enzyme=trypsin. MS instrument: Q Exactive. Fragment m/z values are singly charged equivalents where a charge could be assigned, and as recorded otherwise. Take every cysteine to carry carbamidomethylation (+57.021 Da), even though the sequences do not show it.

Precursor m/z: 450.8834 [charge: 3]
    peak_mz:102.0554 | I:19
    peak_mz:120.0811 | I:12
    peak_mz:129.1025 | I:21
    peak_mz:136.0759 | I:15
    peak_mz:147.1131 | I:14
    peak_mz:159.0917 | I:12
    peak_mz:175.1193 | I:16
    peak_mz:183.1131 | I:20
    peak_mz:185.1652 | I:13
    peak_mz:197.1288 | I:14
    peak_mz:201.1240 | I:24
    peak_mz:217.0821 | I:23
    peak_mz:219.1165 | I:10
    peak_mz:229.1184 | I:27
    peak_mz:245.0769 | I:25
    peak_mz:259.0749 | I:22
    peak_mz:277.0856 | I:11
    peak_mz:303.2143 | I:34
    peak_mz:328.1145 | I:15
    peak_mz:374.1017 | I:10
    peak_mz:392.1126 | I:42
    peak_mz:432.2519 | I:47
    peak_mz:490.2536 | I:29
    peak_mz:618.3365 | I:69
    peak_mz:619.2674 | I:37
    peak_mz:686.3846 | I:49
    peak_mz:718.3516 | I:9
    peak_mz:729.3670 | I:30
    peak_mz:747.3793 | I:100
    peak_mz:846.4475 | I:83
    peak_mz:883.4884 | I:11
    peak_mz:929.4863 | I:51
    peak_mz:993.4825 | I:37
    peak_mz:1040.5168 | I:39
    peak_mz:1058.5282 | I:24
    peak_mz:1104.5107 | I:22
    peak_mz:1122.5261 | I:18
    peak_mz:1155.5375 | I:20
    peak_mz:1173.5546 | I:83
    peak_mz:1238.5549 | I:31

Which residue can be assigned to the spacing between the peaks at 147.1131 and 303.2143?
A residue mass of 156.1011, that of arginine (R), matches the observed gap of 156.1012.

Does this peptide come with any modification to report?
Yep: oxidation on M4.

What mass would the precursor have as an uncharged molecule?
Take the m/z, subtract 1.00728, multiply what remains by 3, and you get 1349.628 Da.

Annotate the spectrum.
m/z 102.0554: imm. E
m/z 129.1025: y1-H2O
m/z 147.1131: y1
m/z 159.0917: imm. W
m/z 201.1240: a2
m/z 217.0821: internal DE-CO
m/z 229.1184: b2
m/z 245.0769: internal DE
m/z 259.0749: internal EM[Oxidation]-H2O
m/z 277.0856: internal EM[Oxidation]
m/z 303.2143: y2
m/z 374.1017: internal DEM[Oxidation]-H2O
m/z 392.1126: internal DEM[Oxidation]
m/z 618.3365: y4
m/z 729.3670: y5-H2O
m/z 747.3793: y5
m/z 846.4475: y6
m/z 929.4863: y7-CH4SO
m/z 993.4825: y7
m/z 1058.5282: y8-CH4SO
m/z 1104.5107: y8-H2O
m/z 1122.5261: y8
m/z 1173.5546: y9-CH4SO

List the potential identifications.
LDEM[Oxidation]VEWERK
Probability: 99%
Other contenders: nothing close

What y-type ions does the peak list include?
y1, y2, y4, y5, y6, y7 and y8.

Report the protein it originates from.
Sodium stibogluconate resistance protein (Tb07.27E10.660, Q57ZF5), residues 51 to 60.